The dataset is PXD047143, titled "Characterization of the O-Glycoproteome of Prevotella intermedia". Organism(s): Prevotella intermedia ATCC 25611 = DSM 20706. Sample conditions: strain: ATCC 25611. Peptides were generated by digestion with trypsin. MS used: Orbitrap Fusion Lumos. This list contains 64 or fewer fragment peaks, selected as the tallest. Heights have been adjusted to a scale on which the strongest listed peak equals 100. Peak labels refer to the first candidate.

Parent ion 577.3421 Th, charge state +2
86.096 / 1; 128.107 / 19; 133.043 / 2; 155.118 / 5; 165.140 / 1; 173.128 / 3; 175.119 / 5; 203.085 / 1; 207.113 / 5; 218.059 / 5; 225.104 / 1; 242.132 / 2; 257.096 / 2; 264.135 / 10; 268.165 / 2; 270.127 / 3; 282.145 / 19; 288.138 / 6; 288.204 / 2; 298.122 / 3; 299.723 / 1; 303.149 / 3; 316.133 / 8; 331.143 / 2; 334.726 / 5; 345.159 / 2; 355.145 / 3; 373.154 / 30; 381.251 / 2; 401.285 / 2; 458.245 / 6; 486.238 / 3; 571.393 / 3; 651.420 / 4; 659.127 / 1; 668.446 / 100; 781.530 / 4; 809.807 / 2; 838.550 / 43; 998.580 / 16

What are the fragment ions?
86.096	Imm-L/I
128.107	a1
133.043	Imm-C(cam)
175.119	y1
218.059	internal C[Carbamidomethyl]G
268.165	internal GLP
288.138	a2
288.204	y2
298.122	b2-H2O
316.133	b2
331.143	internal C[Carbamidomethyl]GL
334.726	y6++
345.159	a3
355.145	b3-H2O
373.154	b3
381.251	internal LPGL
401.285	y3
458.245	a4
486.238	b4
571.393	y5
651.420	y6-NH3
668.446	y6
781.530	y7
838.550	y8
998.580	y9

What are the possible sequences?
[Acetyl]-LC[Carbamidomethyl]GLPGLILR, probability 0.85

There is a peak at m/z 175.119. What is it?
At m/z 175.119: y1, corresponding to the last residue (R), charge 1+.

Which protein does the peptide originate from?
GLPGLI family protein (CTM50_03300, A0A2D3N9R3), residues 188 to 197 (shared; other genes: 10).

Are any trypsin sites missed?
None were missed.